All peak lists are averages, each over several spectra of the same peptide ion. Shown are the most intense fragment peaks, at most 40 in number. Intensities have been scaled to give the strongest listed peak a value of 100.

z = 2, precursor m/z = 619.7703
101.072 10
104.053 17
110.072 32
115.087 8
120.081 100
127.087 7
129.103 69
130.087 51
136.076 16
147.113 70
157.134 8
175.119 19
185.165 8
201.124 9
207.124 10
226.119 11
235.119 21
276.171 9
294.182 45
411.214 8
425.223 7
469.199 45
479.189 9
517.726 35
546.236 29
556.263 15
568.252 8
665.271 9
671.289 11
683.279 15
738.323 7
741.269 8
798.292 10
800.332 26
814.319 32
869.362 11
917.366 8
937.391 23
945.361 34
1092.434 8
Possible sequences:
- FGPHEDMMFK (prob. 99%)
Elemental formula: C56H79N13O15S2
What each peak is: 104.05 (imm(M)); 110.07 (imm(H)); 120.08 (imm(F)); 129.10 (y1-H2O); 130.09 (y1-NH3); 147.11 (y1); 207.12 (int(PH-CO)); 235.12 (int(PH)); 276.17 (y2-H2O); 294.18 (y2); 425.22 (y3); 469.20 (y7++); 479.19 (int(PHED)); 517.73 (y8++); 546.24 (y9++); 556.26 (y4); 568.25 (b5); 665.27 (b6-H2O); 671.29 (y5); 683.28 (b6); 741.27 (int(PHEDMM)); 800.33 (y6); 814.32 (b7); 917.37 (a8); 937.39 (y7); 945.36 (b8); 1092.43 (b9)

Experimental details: The origin of the sample is Escherichia coli. Fragmentation was carried out by HCD.